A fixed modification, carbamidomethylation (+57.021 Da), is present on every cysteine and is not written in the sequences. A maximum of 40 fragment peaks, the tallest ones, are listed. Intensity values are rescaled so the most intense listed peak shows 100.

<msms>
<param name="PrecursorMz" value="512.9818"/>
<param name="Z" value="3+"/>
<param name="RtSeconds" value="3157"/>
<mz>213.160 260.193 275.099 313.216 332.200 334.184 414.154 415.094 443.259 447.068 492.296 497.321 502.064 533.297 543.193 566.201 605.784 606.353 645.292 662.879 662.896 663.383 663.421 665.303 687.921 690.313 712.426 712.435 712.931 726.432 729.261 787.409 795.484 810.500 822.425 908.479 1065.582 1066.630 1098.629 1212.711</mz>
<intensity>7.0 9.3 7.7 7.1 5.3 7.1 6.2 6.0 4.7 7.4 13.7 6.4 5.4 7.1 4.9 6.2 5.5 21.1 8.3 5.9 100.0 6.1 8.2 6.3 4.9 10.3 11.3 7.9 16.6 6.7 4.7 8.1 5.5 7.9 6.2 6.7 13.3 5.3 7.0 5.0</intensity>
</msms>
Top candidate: LVLLDVREPIELK - 0.99
Mods: none | Molecular formula: C71H125N17O20 | Intensity explained: 46% | Cleavages seen: 6 of 12 | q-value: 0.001 | Protein: Hydroxyacylglutathione hydrolase (NEF87_000318, A0ABY6HKI3) | Organism: Candidatus Lokiarchaeum | Observed mass: 1535.924 Da | Residues whose order the peaks leave open: V6-E11, L12-K13
Peaks accounted for: 213.160: b2, 260.193: y2, 492.296: y8++, 606.353: y10++, 662.896: y11++, 712.426: y12++, 712.931: y12++ isotope, 1098.629: y9

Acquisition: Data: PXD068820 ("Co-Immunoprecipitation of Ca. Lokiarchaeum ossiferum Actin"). Origin (species): Candidatus Lokiarchaeum ossiferum. Recorded for this sample: material: formaldehyde-crosslinked cell lysate; treatment: anti-Lokiactin antibody pull-down; extract: immunoprecipitation, on-bead digest. Proteins were digested with trypsin. Spectra from timsTOF HT.